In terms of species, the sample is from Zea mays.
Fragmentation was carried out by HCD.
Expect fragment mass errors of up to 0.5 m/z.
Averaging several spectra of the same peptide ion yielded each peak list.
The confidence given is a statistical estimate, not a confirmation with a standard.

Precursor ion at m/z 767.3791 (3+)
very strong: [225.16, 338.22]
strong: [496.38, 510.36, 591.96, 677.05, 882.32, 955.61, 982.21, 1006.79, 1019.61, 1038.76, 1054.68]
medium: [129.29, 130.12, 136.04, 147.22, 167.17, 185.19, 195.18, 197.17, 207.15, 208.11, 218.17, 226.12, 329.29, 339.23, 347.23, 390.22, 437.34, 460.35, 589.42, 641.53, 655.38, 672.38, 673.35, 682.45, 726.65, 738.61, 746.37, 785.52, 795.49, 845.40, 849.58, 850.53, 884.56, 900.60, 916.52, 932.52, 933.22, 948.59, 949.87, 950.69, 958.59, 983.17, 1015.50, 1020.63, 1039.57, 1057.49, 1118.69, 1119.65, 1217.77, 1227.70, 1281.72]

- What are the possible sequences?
  SHIVTGDDGHYVAVIM(+15.99)ELEAK - confident, 99%

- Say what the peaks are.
    136.04 imm. Y
  147.22 y1
  197.17 a2
  207.15 b2-H2O
  218.17 y2
  225.16 b2
  329.29 y3-H2O
  338.22 b3
  347.23 y3
  437.34 b4
  460.35 y4
  589.42 y5
  591.96 b11 2+
  641.53 y11 2+ or b12 2+
  655.38 y18 3+
  677.05 b13 2+
  682.45 a7
  726.65 b14 2+
  849.58 y7
  850.53 y7 iso1
  882.32 y16 2+ or b9
  932.52 y17 2+
  948.59 y8
  982.21 y18 2+
  1019.61 y9
  1020.63 y9 iso1
  1038.76 y19 2+
  1118.69 y10
  1119.65 y10 iso1
  1281.72 y11 or b12

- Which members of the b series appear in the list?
  b2, b3, b4, b11, b13 and b14.

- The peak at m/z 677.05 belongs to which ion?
  You are looking at b13 2+ at m/z 677.05, which corresponds to the first 13 residues (SHIVTGDDGHYVA), charge 2+.

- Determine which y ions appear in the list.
  y1, y2, y3, y4, y5, y7, y8, y9, y10, y17, y18 and y19.